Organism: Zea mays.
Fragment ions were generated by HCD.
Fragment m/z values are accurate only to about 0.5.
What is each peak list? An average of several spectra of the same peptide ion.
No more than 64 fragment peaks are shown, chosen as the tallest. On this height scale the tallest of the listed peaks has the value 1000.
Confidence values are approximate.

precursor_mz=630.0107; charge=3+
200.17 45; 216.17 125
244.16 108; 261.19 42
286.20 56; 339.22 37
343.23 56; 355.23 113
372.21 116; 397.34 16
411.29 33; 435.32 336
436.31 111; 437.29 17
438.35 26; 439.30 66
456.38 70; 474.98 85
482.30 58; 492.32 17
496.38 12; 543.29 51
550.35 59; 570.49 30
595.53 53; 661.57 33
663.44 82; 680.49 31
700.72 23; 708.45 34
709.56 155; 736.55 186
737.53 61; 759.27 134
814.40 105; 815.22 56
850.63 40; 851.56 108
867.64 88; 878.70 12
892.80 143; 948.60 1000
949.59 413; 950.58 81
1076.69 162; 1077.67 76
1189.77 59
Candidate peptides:
* NEQVDLLKPDTTVIFR: almost certain, 99%
Elemental formula: C84H138N22O27; Theoretical neutral mass: 1887.0102 Da; Matched intensity: 71%; Backbone bonds with an ion: 9 of 15
Explained peaks:
216.17 → a2
244.16 → b2
355.23 → b3-NH3
372.21 → b3
435.32 → y3
436.31 → y3 iso1
474.98 → y8^2
595.53 → y10^2
709.56 → y12^2
736.55 → y6
737.53 → y6 iso1
759.27 → y13^2
851.56 → y7
948.60 → y8
949.59 → y8 iso1
1076.69 → y9
1077.67 → y9 iso1
1189.77 → y10